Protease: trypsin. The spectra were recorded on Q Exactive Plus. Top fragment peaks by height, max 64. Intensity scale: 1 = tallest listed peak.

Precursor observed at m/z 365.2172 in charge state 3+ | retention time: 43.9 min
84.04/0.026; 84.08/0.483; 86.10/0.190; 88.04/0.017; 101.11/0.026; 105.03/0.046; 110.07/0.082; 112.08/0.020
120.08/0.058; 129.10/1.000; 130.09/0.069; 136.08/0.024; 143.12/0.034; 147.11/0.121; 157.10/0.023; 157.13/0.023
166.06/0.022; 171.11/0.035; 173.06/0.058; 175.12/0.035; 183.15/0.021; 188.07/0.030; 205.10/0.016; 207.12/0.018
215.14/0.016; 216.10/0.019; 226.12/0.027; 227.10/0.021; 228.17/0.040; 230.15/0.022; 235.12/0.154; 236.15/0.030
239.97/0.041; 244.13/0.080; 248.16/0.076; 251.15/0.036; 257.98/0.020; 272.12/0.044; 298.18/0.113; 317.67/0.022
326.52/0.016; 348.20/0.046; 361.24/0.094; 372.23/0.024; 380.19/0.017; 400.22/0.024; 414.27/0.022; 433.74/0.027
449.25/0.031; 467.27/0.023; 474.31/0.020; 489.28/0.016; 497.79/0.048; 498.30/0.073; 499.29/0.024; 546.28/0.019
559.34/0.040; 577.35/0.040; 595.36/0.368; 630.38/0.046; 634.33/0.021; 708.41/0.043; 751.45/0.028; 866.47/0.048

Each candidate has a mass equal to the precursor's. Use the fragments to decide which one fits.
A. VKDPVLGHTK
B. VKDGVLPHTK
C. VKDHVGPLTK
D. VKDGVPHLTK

D; VKDGVPHLTK. Matched fragment ions of the b and y series: 7 for A, 11 for B, 8 for C and 13 for D.

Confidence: high, 99%
Fragment annotation: {"84.08": "immonium K-NH3", "86.10": "immonium L/I", "88.04": "immonium D", "101.11": "immonium K", "110.07": "immonium H", "129.10": "y1-H2O", "130.09": "y1-NH3", "147.11": "y1", "228.17": "b2", "230.15": "y2-H2O", "248.16": "y2", "272.12": "internal-DGV", "298.18": "y5 2+", "348.20": "internal-PHL", "361.24": "y3", "372.23": "a4", "400.22": "b4", "433.74": "y8 2+", "449.25": "internal-PHLT", "489.28": "y9-NH3 2+", "497.79": "y9 2+", "498.30": "y4", "499.29": "b5", "577.35": "y5-H2O", "595.36": "y5", "751.45": "y7", "866.47": "y8"}